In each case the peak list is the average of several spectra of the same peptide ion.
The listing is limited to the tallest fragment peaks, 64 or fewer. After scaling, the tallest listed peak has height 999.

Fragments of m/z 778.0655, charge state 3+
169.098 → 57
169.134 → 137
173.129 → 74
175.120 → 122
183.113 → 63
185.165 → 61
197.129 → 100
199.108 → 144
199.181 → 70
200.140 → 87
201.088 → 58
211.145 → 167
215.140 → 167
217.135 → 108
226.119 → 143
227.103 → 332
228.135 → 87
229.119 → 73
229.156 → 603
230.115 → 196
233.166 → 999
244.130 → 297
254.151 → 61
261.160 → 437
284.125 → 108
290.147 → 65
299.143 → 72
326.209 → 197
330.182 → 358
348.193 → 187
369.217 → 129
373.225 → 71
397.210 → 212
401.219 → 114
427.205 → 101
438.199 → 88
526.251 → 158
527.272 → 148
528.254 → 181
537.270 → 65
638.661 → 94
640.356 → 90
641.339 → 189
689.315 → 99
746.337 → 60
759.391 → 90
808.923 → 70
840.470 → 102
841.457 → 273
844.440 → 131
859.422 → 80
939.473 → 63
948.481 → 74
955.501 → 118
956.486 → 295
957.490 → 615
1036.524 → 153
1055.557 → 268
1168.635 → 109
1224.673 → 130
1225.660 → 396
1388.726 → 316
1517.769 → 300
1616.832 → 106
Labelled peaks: y2 = 290.147 | y3 = 427.205 | y4 = 528.254 | y5 = 641.339 | y7 = 841.457 | y8 = 956.486 | y9 = 1055.557 | y10 = 1168.635 | y11 = 1225.660 | y12 = 1388.726 | y13 = 1517.769 | y13²⁺ = 759.391 | y14 = 1616.832 | y14²⁺ = 808.923 | y15²⁺ = 844.440 | y17²⁺ = 957.490 | y19²⁺ = 1036.524 | b2 = 261.160 | b3 = 348.193 | y17-H2O²⁺ = 948.481 | b3-H2O = 330.182 | b4-H2O = 401.219 | a2 = 233.166 | int AP = 169.098 | int LT-H2O = 197.129 | int PE-CO = 199.108 | int EA = 201.088 | int LT = 215.140 | int PE = 227.103 | int VE = 229.119 | int LSAP = 369.217 | int PEAV = 397.210 | int PEAVE = 526.251 | int PEAVEY = 689.315
Suggested sequence: FLSAPEAVEYGLVDSILTHRN[+0.9840]
Chance of being right: 0.99
Modifications: deamidation on N21 | Theoretical neutral mass: 2331.1747 Da | Intensity explained: 66% | Bond coverage: 16 of 20 | Order not fixed by the main ion series: F1-L2, P5-E6, S15-I16, R20-N21

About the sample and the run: The sample was prepared from Escherichia coli. Fragmentation mode: HCD.